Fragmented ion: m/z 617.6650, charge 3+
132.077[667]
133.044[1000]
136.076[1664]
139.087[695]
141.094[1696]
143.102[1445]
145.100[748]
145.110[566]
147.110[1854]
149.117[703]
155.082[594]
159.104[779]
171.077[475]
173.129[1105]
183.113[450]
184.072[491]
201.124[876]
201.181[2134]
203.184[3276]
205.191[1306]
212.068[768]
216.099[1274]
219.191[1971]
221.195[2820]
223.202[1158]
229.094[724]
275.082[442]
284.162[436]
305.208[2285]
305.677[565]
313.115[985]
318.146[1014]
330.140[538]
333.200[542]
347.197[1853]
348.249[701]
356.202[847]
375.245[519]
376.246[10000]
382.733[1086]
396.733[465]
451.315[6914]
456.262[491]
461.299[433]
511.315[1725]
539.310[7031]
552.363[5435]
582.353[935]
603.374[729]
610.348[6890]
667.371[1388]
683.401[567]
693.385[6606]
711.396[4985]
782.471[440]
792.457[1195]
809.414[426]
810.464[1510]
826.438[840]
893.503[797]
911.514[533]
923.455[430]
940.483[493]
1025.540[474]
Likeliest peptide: (itraq8)-AYATVTNNC(cam)TK(itraq8)
Posterior probability: 0.99
Alternative assignments: nothing close
PTMs: an iTRAQ 8-plex tag on the N-terminus, carbamidomethylation on C9 and an iTRAQ 8-plex tag on K11; Explained intensity: 64%; Bonds covered: 9 of 10; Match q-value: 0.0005; Precursor neutral mass: 1849.973 Da; Order not shown by the fragments: N8-C9
Explained peaks: 376.246 (b1), 539.310 (b2), 451.315 (y1), 610.348 (b3), 693.385 (b4-H2O), 552.363 (y2), 711.396 (b4), 511.315 (a2), 136.076 (imm Y), 810.464 (b5), 216.099 (int(TN)), 792.457 (b5-H2O), 173.129 (int(TV-CO)), 133.044 (imm C(cam)), 582.353 (a3), 201.124 (int(TV)), 826.438 (y4), 893.503 (b6-H2O), 229.094 (int(NN)), 348.249 (a1), 683.401 (a4), 330.140 (int(TNN)), 911.514 (b6), 940.483 (y5), 1025.540 (b7), 183.113 (int(TV-H2O)), 275.082 (int(NC(cam))), 782.471 (a5), 923.455 (y5-NH3), 809.414 (y4-NH3)

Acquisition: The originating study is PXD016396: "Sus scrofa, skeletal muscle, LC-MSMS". The sample analysed here came from Sus scrofa domesticus. The sample: run type: fraction series; strain: Duroc x Landrace x Large White crossbred; material: longissimus dorsi skeletal muscle; multiplexed diets: control (1.31% lysine), lysine deficiency (0.83% lysine), lysine rescue, pooled reference; fraction: 14. Peptides were generated by digestion with trypsin. Acquisition: HCD on Orbitrap Fusion.